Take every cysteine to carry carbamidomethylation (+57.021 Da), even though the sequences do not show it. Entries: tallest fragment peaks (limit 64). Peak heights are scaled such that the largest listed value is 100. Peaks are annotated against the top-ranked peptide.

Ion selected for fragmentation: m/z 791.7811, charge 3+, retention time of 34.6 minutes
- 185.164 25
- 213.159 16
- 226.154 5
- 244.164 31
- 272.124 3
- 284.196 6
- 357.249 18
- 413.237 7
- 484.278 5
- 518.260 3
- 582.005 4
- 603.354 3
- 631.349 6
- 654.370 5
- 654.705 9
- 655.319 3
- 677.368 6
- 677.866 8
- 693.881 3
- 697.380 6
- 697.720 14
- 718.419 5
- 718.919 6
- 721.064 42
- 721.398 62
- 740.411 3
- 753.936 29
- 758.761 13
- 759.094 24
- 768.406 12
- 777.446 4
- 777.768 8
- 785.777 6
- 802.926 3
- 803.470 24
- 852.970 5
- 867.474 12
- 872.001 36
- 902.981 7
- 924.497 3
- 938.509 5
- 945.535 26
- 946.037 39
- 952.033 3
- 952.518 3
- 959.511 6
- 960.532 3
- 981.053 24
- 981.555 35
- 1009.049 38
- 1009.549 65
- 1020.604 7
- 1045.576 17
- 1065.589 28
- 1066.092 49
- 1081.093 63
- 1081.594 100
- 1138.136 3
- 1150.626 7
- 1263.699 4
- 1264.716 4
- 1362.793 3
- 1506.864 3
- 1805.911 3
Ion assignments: 244.16 = y2 | 357.25 = y3 | 1020.60 = y10 | 718.42 = y14²⁺ | 1506.86 = y15 | 753.94 = y15²⁺ | 803.47 = y16²⁺ | 872.00 = y17²⁺ | 945.54 = y18²⁺ | 981.05 = y19²⁺ | 1045.58 = y20²⁺ | 697.38 = y20³⁺ | 1081.09 = y21²⁺ | 721.06 = y21³⁺ | 758.76 = y22³⁺ | 213.16 = b2 | 284.20 = b3 | 413.24 = b4 | 484.28 = b5 | 631.35 = b6 | 768.41 = b7 | 867.47 = b8 | 938.51 = b9 | 677.37 = b13²⁺ | 802.93 = b16²⁺ | 1009.05 = b20²⁺ | 1065.59 = b21²⁺ | 226.15 = y2-H2O | 185.16 = a2 | 603.35 = a6 | 740.41 = a7 | 785.78 = prec-H2O³⁺ | 272.12 = AEA internal | 677.87 = b13²⁺ 13C | 718.92 = y14²⁺ 13C | 721.40 = y21³⁺ 13C | 759.09 = y22³⁺ 13C | 946.04 = y18²⁺ 13C | 981.56 = y19²⁺ 13C | 1009.55 = b20²⁺ 13C | 1066.09 = b21²⁺ 13C | 1081.59 = y21²⁺ 13C
Best hit: VIAEAFHVATTGRPGPVVVDLPK (99%)
Modifications: none | Formula: C109H177N29O30 | Share of listed intensity explained: 90% | Backbone bonds with an ion: 13 of 22 | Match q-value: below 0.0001 | Protein: Acetolactate synthase (ilvB1, A0A0D8FW45) | Residues: 139-161 | Neutral mass: 2372.321 Da | Stretches of unproven order: T10-R13, P14-P16, V17-D20, P22-K23

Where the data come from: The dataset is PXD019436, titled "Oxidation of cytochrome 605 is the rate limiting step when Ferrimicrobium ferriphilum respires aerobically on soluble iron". Origin (species): Ferrimicrobium acidiphilum DSM 19497. Recorded for this sample: strain: DSM 19497; material: cells. The enzyme used for digestion was trypsin. Which instrument and fragmentation? Orbitrap Fusion and HCD.